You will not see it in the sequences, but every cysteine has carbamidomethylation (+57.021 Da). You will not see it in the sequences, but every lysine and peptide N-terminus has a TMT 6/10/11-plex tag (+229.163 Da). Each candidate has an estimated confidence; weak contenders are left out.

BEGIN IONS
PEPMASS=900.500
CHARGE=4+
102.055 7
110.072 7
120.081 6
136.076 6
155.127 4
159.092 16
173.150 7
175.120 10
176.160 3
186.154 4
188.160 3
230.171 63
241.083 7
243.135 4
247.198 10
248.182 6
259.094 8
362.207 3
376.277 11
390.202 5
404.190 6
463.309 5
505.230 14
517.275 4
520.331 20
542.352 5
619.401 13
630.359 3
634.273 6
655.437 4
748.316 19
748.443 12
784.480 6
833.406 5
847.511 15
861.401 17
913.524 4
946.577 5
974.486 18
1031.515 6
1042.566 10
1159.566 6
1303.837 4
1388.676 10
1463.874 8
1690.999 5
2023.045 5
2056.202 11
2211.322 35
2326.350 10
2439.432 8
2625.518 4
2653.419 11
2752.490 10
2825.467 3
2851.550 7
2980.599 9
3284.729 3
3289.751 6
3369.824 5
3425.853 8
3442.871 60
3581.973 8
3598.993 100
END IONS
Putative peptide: CDENILWLDYKNICKVVEVGSK [secure, 99%]
Mods: only the fixed ones | Calculated monoisotopic mass: 3597.9710 Da | Taxon: Homo sapiens | Precursor neutral mass: 3597.971 Da | Order taken from the database: Y10-K11
Assignments: {"imm. E": 102.06, "imm. Y": 136.08, "imm. W": 159.09, "whole tag": 230.17, "a(1)": 362.21, "y(1)": 376.28, "b(1)": 390.20, "y(2)": 463.31, "b(2)": 505.23, "y(3)": 520.33, "y(4)": 619.40, "b(3)": 634.27, "b(4)": 748.32, "y(5)": 748.44, "a(5)": 833.41, "y(6)": 847.51, "b(5)": 861.40, "y(7)": 946.58, "b(6)": 974.49, "y(8)": 1303.84, "b(9)": 1388.68, "y(9)": 1463.87, "y(11)": 1691.00, "b(12)": 2023.05, "y(13)": 2211.32, "y(14)": 2326.35, "y(15)": 2439.43, "y(16)": 2625.52, "b(15)": 2653.42, "b(16)": 2752.49, "b(17)": 2851.55, "b(18)": 2980.60, "p": 3598.99}

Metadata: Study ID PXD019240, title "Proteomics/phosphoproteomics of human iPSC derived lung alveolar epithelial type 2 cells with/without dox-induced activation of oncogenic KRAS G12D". Sample organism: Homo sapiens. Sample details: strain: iPSC line with NKX2-1 GFP and SFTPC tdTomato reporters; material: iPSC-derived alveolar epithelial type 2 cells; genotype: doxycycline-inducible KRAS G12D in AAVS1; extract: whole proteome; tmt mix: doxycycline vs vehicle. Enzyme: trypsin. Mass spectrometer used: Q Exactive HF-X. Fragment peaks have been charge-reduced to 1+ wherever their charge could be determined.